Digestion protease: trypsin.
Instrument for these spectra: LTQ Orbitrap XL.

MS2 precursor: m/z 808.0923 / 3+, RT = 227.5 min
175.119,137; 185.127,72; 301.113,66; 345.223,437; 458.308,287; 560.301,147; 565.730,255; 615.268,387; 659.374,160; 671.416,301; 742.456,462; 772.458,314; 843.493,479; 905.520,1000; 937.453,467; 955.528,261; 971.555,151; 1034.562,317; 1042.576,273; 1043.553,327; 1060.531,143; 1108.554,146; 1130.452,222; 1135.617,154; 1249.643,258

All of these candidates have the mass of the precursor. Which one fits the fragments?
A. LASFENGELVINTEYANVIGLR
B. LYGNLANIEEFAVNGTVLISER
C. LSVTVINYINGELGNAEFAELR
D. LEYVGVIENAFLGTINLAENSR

LASFENGELVINTEYANVIGLR, choice A. b and y ion matches: 11 for A, 1 for B, 2 for C and 1 for D.

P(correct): 99%
Peak identities:
- 175.119: y1
- 185.127: b2
- 301.113: ENG internal
- 345.223: y3
- 458.308: y4
- 671.416: y6
- 742.456: y7
- 905.520: y8
- 1034.562: y9
- 1060.531: b10
- 1135.617: y10
- 1249.643: y11